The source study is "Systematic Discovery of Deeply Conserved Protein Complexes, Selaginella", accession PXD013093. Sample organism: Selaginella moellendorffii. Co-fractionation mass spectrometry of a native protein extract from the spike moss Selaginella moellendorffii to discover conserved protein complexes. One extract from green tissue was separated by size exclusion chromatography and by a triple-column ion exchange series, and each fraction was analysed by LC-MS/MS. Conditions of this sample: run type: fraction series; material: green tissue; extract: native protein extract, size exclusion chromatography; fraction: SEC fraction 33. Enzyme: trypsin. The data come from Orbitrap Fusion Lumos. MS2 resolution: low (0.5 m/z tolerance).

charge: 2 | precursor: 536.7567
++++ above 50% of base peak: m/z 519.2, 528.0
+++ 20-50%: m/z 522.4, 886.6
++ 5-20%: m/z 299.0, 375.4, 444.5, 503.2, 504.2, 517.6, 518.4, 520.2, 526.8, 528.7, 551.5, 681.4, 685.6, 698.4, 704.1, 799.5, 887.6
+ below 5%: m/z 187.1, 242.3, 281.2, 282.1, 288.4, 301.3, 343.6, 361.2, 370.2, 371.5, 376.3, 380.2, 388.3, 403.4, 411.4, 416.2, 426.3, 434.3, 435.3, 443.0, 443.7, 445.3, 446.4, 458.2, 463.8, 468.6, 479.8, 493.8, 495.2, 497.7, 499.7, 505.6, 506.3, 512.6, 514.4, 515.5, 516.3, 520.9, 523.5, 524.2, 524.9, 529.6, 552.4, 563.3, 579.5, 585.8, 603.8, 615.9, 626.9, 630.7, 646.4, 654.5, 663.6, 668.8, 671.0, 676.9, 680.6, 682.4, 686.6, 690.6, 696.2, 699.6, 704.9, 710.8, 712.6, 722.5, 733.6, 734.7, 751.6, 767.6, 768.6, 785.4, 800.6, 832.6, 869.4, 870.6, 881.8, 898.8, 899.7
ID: GESNYFSLR
Confidence: 99%
Chemical formula: C47H69N13O16
Theoretical neutral mass: 1071.4985 Da
Mass error: +0.3 ppm
Share of listed intensity explained: 44%
Annotation:
528.0	precursor-H2O++
522.4	y_4
886.6	y_7
528.7	precursor-NH3++
375.4	y_3
887.6	y_7 isotope
685.6	y_5
799.5	y_6
551.5	b_5
698.4	b_6
681.4	b_6-NH3
523.5	y_4 isotope
686.6	y_5 isotope
388.3	b_4
785.4	b_7
187.1	b_2
376.3	y_3 isotope
288.4	y_2
552.4	b_5 isotope
800.6	y_6 isotope
682.4	b_6-NH3 isotope